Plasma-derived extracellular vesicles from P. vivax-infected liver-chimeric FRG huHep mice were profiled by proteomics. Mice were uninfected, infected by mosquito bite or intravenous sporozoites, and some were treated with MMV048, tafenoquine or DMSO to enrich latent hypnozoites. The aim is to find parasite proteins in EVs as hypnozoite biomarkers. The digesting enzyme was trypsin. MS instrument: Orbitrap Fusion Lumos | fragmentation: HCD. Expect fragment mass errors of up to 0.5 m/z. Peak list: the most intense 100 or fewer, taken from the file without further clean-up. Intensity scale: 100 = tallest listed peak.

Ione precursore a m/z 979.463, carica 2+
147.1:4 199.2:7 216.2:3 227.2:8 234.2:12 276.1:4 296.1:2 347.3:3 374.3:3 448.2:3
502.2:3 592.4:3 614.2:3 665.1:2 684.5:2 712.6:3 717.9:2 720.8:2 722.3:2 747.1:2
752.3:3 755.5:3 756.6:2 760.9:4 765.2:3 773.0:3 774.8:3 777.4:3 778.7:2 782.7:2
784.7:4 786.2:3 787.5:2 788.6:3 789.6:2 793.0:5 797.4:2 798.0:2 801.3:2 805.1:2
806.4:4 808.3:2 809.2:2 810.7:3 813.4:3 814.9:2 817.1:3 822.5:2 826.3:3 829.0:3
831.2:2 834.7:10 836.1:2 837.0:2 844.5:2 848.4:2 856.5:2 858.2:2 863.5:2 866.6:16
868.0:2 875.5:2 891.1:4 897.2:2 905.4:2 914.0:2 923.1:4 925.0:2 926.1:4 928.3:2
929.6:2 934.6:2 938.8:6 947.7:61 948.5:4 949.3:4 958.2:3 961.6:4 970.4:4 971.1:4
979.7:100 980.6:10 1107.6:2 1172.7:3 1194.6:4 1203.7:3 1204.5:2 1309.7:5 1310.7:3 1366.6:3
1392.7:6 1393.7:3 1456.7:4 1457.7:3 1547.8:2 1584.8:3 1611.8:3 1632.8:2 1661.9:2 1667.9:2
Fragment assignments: no ion series assigned
Top hit: no reliable match